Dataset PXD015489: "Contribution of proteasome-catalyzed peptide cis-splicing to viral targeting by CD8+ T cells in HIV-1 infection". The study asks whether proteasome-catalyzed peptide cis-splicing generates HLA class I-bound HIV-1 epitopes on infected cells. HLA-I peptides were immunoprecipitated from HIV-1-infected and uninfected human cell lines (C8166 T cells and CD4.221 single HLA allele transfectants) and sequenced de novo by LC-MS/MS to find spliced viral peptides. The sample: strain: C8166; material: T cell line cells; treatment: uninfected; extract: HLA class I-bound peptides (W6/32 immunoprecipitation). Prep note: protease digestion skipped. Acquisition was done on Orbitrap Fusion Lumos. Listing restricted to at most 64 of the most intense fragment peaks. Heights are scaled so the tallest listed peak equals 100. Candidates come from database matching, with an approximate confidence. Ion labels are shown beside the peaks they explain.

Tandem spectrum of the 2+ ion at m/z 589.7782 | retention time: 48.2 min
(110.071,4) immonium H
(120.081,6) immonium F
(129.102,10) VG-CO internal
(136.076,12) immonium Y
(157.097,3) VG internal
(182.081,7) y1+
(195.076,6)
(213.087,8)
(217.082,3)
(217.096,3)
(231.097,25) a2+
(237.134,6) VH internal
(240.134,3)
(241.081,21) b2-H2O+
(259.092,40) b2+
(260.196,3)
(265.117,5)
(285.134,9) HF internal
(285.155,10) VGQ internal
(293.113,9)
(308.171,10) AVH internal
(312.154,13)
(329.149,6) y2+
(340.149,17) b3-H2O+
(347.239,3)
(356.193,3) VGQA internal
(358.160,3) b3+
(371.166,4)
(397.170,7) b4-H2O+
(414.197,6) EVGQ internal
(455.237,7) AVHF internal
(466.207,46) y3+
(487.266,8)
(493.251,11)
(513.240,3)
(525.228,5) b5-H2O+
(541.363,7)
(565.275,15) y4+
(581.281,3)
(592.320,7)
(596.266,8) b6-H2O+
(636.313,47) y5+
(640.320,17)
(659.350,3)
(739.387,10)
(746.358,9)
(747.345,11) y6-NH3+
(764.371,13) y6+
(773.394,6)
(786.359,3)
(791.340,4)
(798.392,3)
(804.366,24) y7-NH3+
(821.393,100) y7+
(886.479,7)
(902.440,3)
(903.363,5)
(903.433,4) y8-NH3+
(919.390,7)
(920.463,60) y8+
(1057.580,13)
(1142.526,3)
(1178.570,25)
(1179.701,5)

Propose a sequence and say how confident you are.
EEVGQAVHFY
Est. probability: 99%
Other candidates: n/a

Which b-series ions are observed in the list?
b2 and b3.

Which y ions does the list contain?
y1, y2, y3, y4, y5, y6, y7 and y8.

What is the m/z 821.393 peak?
The annotation at m/z 821.393 is y7+, which stands for the last 7 residues (GQAVHFY), charge 1+.

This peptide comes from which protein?
Intraflagellar transport protein 140 homolog (IFT140, Q96RY7), residues 1024 to 1033.